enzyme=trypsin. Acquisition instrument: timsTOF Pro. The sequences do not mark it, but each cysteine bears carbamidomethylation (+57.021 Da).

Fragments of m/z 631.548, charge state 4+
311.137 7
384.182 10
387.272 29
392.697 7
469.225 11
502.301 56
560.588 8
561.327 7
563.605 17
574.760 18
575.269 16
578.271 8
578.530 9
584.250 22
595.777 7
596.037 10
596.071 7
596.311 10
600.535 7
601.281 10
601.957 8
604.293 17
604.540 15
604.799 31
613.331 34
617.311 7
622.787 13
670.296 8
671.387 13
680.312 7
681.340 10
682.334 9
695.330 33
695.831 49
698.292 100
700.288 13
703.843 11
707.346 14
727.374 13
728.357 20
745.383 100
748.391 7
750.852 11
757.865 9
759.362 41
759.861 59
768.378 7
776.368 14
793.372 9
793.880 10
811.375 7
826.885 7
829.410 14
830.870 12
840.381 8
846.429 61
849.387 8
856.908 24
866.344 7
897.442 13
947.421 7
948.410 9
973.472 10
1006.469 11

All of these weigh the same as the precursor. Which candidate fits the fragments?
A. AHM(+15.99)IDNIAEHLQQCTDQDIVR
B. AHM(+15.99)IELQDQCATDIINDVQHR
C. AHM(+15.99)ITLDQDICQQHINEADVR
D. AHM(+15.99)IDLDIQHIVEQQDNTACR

Answer: A
Per candidate, the matched b and y ions number 14 for A, 2 for B, 1 for C and 4 for D.

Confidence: 99%
Fragment matches:
387.27,y3+
502.30,y4+
745.38,y6+
846.43,y7+
1006.47,y8+
856.91,y14++
469.23,b4+
584.25,b5+
698.29,b6+
811.38,b7+
574.76,b10++
695.33,b12++
759.36,b13++
947.42,b16++
613.33,y5-NH3+
727.37,y6-H2O+
728.36,y6-NH3+
829.41,y7-NH3+
793.37,b7-H2O+
622.79,b11-NH3++
750.85,b13-NH3++
830.87,b14-NH3++
670.30,a6+
695.83,b12++ isotope
759.86,b13++ isotope